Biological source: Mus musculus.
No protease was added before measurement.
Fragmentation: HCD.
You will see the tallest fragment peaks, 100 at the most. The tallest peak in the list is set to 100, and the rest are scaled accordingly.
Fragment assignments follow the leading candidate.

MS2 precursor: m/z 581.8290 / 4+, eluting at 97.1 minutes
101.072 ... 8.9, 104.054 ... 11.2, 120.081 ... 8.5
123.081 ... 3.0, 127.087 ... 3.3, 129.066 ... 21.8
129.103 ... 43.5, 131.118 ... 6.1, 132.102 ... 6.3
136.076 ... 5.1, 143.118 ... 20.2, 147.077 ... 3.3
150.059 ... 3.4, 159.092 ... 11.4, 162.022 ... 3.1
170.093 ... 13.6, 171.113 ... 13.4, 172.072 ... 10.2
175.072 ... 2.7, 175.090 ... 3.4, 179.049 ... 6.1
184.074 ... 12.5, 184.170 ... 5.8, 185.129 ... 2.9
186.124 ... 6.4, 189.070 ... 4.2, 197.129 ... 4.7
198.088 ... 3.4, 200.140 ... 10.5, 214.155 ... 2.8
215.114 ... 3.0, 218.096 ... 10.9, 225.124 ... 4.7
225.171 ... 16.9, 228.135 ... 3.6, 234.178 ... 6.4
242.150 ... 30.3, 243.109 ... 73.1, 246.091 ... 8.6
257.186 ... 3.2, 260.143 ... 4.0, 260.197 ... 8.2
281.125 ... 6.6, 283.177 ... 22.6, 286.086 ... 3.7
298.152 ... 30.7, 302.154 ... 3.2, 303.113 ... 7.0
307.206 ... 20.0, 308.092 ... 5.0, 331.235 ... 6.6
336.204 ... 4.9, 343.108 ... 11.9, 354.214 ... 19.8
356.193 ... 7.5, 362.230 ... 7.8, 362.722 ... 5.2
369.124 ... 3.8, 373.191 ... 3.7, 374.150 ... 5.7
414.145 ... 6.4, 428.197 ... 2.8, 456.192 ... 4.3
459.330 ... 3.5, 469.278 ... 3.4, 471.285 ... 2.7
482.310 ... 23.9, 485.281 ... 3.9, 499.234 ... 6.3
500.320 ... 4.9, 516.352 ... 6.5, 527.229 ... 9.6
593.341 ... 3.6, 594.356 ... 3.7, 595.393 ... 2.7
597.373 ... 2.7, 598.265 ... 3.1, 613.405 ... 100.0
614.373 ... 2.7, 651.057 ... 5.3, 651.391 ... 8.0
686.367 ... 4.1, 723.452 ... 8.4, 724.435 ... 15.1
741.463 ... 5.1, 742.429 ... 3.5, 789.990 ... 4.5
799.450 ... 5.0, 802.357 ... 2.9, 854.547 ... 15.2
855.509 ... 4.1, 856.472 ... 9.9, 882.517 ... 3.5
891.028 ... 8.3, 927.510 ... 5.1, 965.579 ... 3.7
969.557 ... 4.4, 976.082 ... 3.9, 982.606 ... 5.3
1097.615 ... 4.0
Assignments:
132.102: y1+
260.197: y2+
331.235: y3+
459.330: y4+
516.352: y5+
613.405: y6+
307.206: y6++
741.463: y7+
854.547: y8+
982.606: y9+
789.990: y14++
855.509: y15++
891.028: y16++
594.356: y16+++
976.082: y18++
651.057: y18+++
129.066: b2+
243.109: b3+
374.150: b4+
724.435: y7-NH3+
362.722: y7-NH3++
965.579: y9-NH3+
882.517: y16-NH3++
414.145: b5-NH3+
527.229: b6-NH3+
598.265: b7-NH3+
101.072: a2+
215.114: a3+
143.118: int(GL-CO)
171.113: int(GL)
172.072: int(GN)
185.129: int(LA)
186.124: int(GK)
189.070: int(MG)
200.140: int(KA)
214.155: int(LQ-CO)
218.096: int(NM-CO)
228.135: int(NL)
242.150: int(LQ)
246.091: int(NM)
260.143: int(MK)
283.177: int(PGK)
302.154: int(MGL)
303.113: int(GNM)
354.214: int(PGKA)
356.193: int(LQN)
373.191: int(MGLA)
469.278: int(LQNL)
482.310: int(PGKAK)
104.054: imm M
651.391: y18+++ iso1
Assignment: AGNMGLAMKLQNLQLQPGKAKL
Estimated probability: 99%
Also possible: n/a
Modified residues: none
Chemical formula: C101H178N30O28S2
Precursor mass error: +0.0 ppm
Explained intensity: 65%
Cleavages seen: 15 of 21
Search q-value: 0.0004
Source protein: Sterol carrier protein 2 (Scp2, P32020)
Species: Mus musculus
Observed mass: 2323.287 Da